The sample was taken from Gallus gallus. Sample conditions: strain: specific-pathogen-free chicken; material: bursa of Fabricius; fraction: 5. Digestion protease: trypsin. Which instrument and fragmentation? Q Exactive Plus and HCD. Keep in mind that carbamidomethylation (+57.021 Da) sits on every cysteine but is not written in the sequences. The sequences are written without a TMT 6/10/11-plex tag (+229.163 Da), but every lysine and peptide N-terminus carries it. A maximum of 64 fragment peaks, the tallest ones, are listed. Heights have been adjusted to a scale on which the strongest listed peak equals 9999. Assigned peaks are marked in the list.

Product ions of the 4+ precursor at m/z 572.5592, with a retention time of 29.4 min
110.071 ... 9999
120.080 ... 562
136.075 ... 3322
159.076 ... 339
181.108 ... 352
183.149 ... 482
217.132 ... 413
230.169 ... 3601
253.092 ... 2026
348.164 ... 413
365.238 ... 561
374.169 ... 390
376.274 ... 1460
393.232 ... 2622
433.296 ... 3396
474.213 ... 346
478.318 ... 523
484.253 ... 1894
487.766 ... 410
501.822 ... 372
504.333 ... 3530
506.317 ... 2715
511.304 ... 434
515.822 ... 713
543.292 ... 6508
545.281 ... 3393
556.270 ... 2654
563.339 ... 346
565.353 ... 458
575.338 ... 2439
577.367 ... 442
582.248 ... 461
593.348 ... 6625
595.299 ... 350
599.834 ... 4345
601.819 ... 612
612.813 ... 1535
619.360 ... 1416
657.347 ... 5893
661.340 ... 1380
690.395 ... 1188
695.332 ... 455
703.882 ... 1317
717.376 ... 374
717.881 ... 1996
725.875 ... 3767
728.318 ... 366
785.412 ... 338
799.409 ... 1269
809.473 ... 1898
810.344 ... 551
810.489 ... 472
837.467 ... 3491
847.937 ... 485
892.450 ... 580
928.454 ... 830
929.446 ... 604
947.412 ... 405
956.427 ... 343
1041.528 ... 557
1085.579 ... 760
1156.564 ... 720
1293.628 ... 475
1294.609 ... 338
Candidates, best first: no confident match